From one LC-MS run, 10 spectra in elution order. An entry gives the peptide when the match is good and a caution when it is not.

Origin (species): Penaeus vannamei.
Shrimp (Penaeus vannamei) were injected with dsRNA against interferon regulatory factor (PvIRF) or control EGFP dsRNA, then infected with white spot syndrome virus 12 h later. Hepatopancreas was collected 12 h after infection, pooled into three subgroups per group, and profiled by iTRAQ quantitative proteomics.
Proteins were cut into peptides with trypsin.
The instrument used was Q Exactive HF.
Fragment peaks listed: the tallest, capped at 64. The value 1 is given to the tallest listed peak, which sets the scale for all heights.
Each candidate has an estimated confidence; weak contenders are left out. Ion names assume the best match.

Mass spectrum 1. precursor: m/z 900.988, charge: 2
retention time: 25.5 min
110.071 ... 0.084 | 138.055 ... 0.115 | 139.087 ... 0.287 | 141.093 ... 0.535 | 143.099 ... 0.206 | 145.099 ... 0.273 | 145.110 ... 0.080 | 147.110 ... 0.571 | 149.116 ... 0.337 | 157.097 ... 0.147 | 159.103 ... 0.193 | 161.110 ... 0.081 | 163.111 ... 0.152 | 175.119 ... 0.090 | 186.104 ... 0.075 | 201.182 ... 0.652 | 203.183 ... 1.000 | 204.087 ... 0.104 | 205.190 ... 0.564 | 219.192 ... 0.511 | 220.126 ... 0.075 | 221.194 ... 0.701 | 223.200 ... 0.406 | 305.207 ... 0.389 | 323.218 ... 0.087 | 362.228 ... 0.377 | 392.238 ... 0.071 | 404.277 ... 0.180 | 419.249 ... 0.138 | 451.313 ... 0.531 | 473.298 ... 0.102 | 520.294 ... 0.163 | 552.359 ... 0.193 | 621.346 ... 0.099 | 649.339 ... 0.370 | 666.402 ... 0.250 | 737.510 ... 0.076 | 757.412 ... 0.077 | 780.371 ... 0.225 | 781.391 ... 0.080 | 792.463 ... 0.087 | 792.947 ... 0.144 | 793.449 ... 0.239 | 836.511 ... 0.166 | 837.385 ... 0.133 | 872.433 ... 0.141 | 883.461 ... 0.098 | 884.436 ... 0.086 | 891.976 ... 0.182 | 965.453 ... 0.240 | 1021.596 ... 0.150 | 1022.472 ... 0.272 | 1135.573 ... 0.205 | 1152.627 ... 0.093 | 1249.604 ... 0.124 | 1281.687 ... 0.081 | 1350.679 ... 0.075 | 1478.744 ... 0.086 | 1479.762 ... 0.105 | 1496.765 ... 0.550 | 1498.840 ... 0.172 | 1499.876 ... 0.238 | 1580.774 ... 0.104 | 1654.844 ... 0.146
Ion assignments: y1 +K(itraq8) 451.313 | y2 +T 552.359 | y3 +N 666.402 | y8 1152.627 | y9 +E 1281.687 | b1 +(itraq8)-G 362.228 | b2 +G 419.249 | b3 +T 520.294 | b4 +E 649.339 | b9 1135.573 | b10 +N 1249.604 | b11 +T 1350.679 | a4 621.346 | precursor-H2O²⁺ 891.976 | tag ion 305.207
Hits: {"(itraq8)-GGTELGQGMNTK(itraq8)": "99%"}
Mods: an iTRAQ 8-plex tag on the N-terminus and an iTRAQ 8-plex tag on K12
Calculated monoisotopic mass: 1799.9661 Da
Matched intensity: 22%
Residues whose order the peaks leave open: L5-M9

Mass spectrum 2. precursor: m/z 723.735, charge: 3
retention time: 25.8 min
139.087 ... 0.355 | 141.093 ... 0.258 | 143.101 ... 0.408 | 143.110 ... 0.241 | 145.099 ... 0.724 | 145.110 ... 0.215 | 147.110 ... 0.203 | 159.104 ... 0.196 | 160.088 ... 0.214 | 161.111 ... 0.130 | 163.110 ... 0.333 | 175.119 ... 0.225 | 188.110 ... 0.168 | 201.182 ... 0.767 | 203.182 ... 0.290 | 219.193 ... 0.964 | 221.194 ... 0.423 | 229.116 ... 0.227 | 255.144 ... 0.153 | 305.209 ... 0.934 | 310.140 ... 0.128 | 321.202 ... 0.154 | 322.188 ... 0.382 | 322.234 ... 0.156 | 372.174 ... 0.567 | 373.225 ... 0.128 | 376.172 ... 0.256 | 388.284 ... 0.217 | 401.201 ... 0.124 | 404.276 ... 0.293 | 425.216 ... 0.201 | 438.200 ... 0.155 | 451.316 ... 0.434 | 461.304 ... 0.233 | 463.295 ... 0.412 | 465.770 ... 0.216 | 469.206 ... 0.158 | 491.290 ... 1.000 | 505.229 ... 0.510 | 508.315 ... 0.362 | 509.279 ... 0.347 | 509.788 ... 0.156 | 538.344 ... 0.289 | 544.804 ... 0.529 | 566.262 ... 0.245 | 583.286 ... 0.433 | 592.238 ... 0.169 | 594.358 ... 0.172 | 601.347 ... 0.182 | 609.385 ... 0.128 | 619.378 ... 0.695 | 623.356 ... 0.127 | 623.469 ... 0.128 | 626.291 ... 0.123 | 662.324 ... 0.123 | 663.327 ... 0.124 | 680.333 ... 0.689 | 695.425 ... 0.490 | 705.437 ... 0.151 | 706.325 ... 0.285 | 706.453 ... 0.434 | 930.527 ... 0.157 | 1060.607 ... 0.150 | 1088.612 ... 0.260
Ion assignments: y1 +K(itraq8) 451.316 | y2 +S 538.344 | y3 +A 609.385 | y4 +P 706.453 | b6 930.527 | b6²⁺ 465.770 | b7²⁺ +S 509.279 | b8 +A 1088.612 | b8²⁺ 544.804 | b9²⁺ +I 601.347 | a8 1060.607 | tag ion 305.209
Hits: {"(itraq8)-RPISGDSAIM(ox)NPASK(itraq8) via the M+1 peak": "70%", "(itraq8)-RPISGDSAIM(ox)N(deam)PASK(itraq8)": "5%"}
Deamidation and a 13C precursor both add about 1 Da.

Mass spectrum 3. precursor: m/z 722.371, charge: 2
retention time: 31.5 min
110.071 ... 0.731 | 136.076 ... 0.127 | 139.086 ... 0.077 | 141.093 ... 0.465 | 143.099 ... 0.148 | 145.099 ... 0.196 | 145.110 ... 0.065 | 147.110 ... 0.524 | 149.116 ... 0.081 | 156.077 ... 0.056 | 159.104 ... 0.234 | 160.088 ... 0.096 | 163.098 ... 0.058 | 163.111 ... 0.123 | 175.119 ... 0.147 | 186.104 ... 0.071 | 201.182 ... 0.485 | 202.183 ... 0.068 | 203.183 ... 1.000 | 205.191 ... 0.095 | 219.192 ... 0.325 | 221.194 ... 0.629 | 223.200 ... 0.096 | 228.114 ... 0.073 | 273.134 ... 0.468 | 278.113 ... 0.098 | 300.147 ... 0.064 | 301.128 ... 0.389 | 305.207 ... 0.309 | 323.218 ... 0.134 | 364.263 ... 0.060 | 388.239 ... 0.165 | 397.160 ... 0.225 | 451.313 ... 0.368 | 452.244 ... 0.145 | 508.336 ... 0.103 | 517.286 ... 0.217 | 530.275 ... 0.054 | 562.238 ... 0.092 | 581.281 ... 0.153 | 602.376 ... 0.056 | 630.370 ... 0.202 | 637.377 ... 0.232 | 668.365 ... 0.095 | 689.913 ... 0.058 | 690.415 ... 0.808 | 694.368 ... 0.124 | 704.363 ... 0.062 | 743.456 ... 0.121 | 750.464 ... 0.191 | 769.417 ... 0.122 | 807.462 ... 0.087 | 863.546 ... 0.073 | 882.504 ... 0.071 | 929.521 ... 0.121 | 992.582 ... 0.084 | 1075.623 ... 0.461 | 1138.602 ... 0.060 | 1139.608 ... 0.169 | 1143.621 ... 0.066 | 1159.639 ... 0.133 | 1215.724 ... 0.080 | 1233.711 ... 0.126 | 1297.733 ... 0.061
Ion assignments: y1 +K(itraq8) 451.313 | y2 +G 508.336 | y3 +C(cam) 668.365 | y4 +T 769.417 | y5 +L 882.504 | y7 +NF 1143.621 | b2 +HY 301.128 | b4 +NF 562.238 | b3-H2O 397.160 | a2 273.134 | imm. H 110.071 | imm. Y 136.076
Hits: {"HYNFLTC(cam)GK(itraq8)": "99%"}
Mods: carbamidomethylation on C7 and an iTRAQ 8-plex tag on K9
Calculated monoisotopic mass: 1442.7283 Da
Matched intensity: 23%
Protein's organism: Penaeus vannamei
Residues whose order the peaks leave open: H1-Y2, N3-F4

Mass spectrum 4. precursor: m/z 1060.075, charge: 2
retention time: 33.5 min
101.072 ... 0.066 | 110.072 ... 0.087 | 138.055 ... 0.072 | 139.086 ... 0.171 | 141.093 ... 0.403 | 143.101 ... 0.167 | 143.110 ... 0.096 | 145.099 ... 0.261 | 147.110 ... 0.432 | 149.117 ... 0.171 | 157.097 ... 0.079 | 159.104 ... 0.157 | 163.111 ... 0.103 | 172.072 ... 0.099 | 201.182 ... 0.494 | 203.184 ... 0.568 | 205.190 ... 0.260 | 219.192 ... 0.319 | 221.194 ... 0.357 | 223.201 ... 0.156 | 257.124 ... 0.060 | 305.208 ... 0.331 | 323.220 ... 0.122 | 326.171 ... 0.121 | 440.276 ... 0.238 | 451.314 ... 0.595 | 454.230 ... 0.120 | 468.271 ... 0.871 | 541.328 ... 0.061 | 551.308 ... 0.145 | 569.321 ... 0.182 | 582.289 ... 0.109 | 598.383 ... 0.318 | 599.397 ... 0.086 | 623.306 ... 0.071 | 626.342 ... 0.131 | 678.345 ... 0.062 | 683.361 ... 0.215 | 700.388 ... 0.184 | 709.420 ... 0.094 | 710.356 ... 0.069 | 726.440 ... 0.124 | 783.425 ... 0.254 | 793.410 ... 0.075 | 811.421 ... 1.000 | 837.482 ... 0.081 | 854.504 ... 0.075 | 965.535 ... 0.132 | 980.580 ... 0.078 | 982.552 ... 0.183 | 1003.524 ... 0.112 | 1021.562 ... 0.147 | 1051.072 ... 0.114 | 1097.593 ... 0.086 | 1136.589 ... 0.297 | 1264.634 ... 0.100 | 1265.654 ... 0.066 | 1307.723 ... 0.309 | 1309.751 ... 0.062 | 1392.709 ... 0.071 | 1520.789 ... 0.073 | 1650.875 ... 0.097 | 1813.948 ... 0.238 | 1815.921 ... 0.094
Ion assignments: y1 +K(itraq8) 451.314 | y2 +F 598.383 | y3 +Q 726.440 | y4 +Q 854.504 | y5 +Q 982.552 | y6 +D 1097.593 | y8 +PL 1307.723 | y12 1650.875 | b1 +(itraq8)-Y 468.271 | b2 +T 569.321 | b3 +G 626.342 | b4 +G 683.361 | b5 +Q 811.421 | b7 +PL 1021.562 | b8 +D 1136.589 | b9 +Q 1264.634 | b10 +Q 1392.709 | b11 +Q 1520.789 | y3-NH3 709.420 | y4-NH3 837.482 | y5-NH3 965.535 | b2-H2O 551.308 | b5-H2O 793.410 | a1 440.276 | a2 541.328 | a5 783.425 | precursor-NH3²⁺ 1051.072 | internal-QQ 257.124 | internal-PLD 326.171 | internal-QPLD 454.230 | internal-PLDQQ 582.289 | imm. Q 101.072
Hits: {"(itraq8)-YTGGQPLDQQQFK(itraq8) via the M+1 peak": "99%"}
Mods: an iTRAQ 8-plex tag on the N-terminus and an iTRAQ 8-plex tag on K13
Calculated monoisotopic mass: 2117.1367 Da
Matched intensity: 52%
Protein's organism: Penaeus vannamei
Residues whose order the peaks leave open: P6-L7

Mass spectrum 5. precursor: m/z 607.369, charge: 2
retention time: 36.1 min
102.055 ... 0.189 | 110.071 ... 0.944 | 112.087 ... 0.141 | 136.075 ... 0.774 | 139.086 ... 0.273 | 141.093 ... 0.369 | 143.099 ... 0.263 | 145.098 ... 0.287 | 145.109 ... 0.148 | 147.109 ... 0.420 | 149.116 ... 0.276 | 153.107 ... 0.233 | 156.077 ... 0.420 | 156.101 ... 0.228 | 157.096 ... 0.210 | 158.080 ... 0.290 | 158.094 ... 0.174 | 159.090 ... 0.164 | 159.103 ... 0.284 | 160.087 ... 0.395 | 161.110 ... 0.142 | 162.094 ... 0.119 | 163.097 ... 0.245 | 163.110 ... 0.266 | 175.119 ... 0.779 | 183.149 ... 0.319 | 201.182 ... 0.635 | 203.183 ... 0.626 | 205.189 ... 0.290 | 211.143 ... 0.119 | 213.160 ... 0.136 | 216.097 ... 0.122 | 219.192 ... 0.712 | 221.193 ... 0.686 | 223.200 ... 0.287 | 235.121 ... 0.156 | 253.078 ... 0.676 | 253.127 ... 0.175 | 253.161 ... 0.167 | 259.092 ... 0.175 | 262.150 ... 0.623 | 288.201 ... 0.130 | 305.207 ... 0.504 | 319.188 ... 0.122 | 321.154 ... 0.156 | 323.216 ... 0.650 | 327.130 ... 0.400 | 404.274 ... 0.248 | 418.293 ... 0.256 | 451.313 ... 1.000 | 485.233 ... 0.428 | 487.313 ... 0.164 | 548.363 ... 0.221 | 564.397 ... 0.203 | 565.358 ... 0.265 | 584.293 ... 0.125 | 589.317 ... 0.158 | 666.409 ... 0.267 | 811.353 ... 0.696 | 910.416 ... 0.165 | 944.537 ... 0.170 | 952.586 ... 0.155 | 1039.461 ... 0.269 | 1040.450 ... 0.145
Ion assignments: y1 +R 175.119 | y2 +S 262.150 | y8 944.537 | b8 952.586 | y1-NH3 158.094 | b2-NH3 253.161 | imm. E 102.055 | imm. R-NH3 112.087
Hits: {"IRDLLIVESR": "45%"}

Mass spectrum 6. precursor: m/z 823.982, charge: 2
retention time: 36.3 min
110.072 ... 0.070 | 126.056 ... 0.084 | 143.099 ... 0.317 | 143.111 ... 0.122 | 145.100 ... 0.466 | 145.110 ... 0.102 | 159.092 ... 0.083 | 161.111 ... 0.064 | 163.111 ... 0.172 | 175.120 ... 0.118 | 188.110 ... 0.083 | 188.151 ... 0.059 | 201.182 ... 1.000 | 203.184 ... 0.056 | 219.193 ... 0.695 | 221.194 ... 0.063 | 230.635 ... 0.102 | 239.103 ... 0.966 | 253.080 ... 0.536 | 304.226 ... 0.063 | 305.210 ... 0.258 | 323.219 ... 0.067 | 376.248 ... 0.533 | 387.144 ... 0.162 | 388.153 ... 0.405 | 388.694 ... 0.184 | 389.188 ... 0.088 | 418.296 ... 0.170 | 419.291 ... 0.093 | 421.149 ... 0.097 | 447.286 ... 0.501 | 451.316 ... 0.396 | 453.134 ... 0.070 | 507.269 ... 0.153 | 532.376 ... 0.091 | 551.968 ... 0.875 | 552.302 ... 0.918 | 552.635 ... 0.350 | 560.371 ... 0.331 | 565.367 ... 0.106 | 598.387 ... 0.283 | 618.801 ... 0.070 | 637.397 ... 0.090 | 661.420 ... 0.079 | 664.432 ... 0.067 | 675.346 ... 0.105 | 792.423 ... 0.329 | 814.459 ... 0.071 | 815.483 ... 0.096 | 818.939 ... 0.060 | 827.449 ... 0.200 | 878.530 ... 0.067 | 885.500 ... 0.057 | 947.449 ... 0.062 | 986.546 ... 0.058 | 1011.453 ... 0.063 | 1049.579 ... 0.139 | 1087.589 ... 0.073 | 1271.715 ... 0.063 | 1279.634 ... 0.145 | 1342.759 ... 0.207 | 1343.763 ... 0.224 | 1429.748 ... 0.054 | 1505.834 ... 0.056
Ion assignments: y1 +K(itraq8) 451.316 | y2 +F 598.387 | y4 +TD 814.459 | y5 +A 885.500 | y6 +T 986.546 | y7 +T 1087.589 | y9 +AI 1271.715 | b1 +(itraq8)-A 376.248 | b2 +A 447.286 | b3 +I 560.371 | b4 +T 661.420 | b8 1049.579 | a2 419.291 | a3 532.376 | tag ion 305.210
Hits: {"(itraq8)-AAITTATDFK(itraq8)": "99%"}
Mods: an iTRAQ 8-plex tag on the N-terminus and an iTRAQ 8-plex tag on K10
Calculated monoisotopic mass: 1645.9500 Da
Matched intensity: 22%
Residues whose order the peaks leave open: T7-D8

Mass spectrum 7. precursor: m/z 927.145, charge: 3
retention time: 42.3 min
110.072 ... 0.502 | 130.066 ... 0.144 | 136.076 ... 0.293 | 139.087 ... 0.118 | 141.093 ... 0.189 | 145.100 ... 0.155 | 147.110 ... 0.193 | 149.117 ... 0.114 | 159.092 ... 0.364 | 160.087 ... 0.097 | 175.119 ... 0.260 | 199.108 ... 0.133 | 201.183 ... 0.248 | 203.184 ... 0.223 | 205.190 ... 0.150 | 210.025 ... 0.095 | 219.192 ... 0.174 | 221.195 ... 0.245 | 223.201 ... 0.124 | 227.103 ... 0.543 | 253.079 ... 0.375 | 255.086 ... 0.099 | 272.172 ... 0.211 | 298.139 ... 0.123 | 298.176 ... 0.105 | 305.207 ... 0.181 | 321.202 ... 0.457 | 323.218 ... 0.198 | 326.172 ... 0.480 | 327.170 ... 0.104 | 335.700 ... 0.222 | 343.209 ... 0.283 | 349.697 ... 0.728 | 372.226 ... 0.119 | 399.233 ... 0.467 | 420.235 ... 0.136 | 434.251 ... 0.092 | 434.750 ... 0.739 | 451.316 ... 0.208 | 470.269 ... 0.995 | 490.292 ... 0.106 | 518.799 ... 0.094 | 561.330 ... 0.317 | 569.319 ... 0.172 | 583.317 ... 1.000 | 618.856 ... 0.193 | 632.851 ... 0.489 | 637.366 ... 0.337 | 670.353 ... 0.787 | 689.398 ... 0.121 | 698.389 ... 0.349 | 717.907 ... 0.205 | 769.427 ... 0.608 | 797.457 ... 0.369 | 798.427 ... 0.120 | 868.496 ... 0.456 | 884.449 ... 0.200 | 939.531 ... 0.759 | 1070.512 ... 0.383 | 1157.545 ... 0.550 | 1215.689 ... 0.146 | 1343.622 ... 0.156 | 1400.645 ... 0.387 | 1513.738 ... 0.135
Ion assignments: y1 +R 175.119 | y2 +P 272.172 | y3 +A 343.209 | y6 +PTE 670.353 | y7 +V 769.427 | y8 +D 884.449 | y10 +GE 1070.512 | y11 +S 1157.545 | y12 +W 1343.622 | y13 +G 1400.645 | y14 +L 1513.738 | b2 +(itraq8)-GQ 490.292 | b3 +A 561.330 | b4 +H 698.389 | b4²⁺ 349.697 | b5 +V 797.457 | b5²⁺ 399.233 | b6 +A 868.496 | b6²⁺ 434.750 | b7 +A 939.531 | b7²⁺ 470.269 | b8²⁺ +P 518.799 | b9²⁺ +E 583.317 | b10²⁺ +V 632.851 | b11²⁺ +L 689.398 | b12²⁺ +G 717.907 | y6-NH3²⁺ 327.170 | internal-PT 199.108 | internal-PE 227.103 | internal-APE 298.139 | internal-VPT 298.176 | internal-PEV 326.172 | imm. H 110.072 | imm. W 159.092
Hits: {"(itraq8)-GQAHVAAPEVLGWSGEDVPTEAPR via the M+2 peak": "99%"}
Mods: an iTRAQ 8-plex tag on the N-terminus
Calculated monoisotopic mass: 2776.4087 Da
Matched intensity: 71%
Protein's organism: Penaeus vannamei
Residues whose order the peaks leave open: G1-Q2, G15-E16, P19-E21

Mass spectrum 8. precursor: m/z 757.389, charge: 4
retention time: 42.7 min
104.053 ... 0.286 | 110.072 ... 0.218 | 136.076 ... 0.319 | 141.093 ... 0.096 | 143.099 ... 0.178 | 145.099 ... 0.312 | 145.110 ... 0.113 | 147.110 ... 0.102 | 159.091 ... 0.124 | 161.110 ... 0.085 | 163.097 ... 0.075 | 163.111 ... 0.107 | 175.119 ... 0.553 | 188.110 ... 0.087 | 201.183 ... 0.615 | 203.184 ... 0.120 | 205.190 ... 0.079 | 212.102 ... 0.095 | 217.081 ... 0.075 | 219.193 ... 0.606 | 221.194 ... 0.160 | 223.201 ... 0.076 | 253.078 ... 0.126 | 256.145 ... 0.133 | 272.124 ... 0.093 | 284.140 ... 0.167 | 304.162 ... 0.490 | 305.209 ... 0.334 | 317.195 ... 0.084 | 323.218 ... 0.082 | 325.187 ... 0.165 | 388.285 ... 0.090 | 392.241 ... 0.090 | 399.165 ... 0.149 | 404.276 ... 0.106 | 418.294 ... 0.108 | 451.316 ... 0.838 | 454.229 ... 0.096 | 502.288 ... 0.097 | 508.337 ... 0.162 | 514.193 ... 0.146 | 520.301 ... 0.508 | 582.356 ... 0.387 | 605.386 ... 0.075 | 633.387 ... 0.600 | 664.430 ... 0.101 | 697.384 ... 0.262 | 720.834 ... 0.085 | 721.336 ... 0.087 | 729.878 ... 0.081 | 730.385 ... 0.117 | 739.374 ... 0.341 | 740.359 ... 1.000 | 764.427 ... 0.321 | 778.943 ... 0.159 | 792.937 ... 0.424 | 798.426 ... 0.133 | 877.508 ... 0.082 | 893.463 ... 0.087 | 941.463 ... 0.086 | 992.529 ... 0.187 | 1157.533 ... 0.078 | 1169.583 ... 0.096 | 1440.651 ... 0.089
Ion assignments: y1 +K(itraq8) 451.316 | y2 +M 582.356 | y3 +D 697.384 | y4 +T 798.426 | y7 +DDE 1157.533 | y9 +PW 1440.651 | y9²⁺ 720.834 | b1 +(itraq8)-S 392.241 | b2 +Q 520.301 | b3 +I 633.387 | b4 +M 764.427 | b5 +L 877.508 | b6 +D 992.529 | b8²⁺ +C(cam)K(itraq8) 792.937 | b2-H2O 502.288 | a3 605.386 | internal-PWD 399.165 | internal-PWDD 514.193 | imm. M 104.053 | imm. W 159.091 | tag ion 305.209 | y9²⁺ iso1 721.336
Hits: {"(itraq8)-SQIMLDC(cam)K(itraq8)PWDDETDMK(itraq8) via the M+2 peak": "99%"}
Mods: an iTRAQ 8-plex tag on the N-terminus, carbamidomethylation on C7, an iTRAQ 8-plex tag on K8 and an iTRAQ 8-plex tag on K17
Calculated monoisotopic mass: 3023.5170 Da
Matched intensity: 40%
Protein's organism: Penaeus vannamei
Residues whose order the peaks leave open: C7-K8, P9-W10, D11-E13

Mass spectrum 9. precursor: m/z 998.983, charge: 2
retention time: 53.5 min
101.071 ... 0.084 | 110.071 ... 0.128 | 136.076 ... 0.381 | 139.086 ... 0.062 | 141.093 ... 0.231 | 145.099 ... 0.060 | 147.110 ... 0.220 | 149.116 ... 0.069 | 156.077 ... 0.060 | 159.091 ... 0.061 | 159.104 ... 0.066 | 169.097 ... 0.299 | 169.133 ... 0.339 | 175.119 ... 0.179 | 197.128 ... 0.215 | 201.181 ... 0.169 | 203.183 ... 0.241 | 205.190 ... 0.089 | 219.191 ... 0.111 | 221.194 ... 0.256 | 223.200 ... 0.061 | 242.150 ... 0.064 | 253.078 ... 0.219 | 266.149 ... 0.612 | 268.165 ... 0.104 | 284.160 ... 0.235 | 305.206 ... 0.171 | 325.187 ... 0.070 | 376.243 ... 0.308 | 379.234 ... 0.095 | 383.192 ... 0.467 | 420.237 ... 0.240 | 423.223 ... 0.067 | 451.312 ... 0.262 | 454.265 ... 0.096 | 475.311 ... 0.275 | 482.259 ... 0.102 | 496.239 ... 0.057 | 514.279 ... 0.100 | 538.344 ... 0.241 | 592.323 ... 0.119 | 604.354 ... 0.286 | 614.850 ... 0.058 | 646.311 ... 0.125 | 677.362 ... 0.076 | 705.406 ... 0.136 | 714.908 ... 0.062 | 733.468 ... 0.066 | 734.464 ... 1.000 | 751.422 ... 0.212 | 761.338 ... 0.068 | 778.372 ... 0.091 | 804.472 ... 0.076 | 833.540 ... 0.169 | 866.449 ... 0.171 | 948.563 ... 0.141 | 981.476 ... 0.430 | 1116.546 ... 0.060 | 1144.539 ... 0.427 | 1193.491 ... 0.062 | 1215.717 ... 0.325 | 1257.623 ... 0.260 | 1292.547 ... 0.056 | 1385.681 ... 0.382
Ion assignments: y1 +R 175.119 | y5 646.311 | y6 +D 761.338 | y9 +WMN(deam) 1193.491 | y10 +V 1292.547 | b1 +(itraq8)-D 420.237 | b3 +TA 592.323 | b4 +I 705.406 | b5 +V 804.472 | imm. W 159.091
Hits: {"(itraq8)-DTAIVWMN(deam)DIENDR": "80%"}

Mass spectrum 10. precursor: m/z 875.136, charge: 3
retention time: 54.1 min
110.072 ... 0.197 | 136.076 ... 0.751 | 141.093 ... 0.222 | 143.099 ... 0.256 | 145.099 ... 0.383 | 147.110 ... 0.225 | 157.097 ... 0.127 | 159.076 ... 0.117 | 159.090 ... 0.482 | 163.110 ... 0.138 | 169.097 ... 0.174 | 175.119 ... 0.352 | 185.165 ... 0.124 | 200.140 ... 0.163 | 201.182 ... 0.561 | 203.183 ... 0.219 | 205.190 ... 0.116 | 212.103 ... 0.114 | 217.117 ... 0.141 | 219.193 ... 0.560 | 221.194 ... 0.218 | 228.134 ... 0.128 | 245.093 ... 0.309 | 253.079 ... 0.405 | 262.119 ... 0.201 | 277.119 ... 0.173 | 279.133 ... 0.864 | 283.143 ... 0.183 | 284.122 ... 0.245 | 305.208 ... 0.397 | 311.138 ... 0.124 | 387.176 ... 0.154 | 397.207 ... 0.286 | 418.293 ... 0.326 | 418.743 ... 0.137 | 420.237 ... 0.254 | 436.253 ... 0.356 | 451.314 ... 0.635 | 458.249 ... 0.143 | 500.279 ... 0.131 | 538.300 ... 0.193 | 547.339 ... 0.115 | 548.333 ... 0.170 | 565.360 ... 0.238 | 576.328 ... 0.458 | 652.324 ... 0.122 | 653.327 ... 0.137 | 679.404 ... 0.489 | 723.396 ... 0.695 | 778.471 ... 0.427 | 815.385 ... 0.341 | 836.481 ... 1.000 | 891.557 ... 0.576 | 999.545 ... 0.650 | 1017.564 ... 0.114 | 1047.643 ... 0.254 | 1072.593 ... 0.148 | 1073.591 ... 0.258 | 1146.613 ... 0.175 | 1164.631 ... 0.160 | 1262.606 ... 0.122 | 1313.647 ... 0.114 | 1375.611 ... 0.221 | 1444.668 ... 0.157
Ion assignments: y1 +K(itraq8) 451.314 | y2 +N 565.360 | y3 +N 679.404 | y4 +V 778.471 | y5 +I 891.557 | y7 +GV 1047.643 | b1 +(itraq8)-D 420.237 | b3 +GV 576.328 | b4 +F 723.396 | b5 +I 836.481 | b6 +Y 999.545 | b7 +F 1146.613 | a3 548.333 | internal-AGV 228.134 | imm. Y 136.076
Hits: {"(itraq8)-DGVFIYFEDNAGVIVNNK(itraq8) via the M+1 peak": "70%", "(itraq8)-DGVFIYFEDN(deam)AGVIVNNK(itraq8)": "30%"}
Deamidation and a 13C precursor both add about 1 Da.
Protein's organism: Penaeus vannamei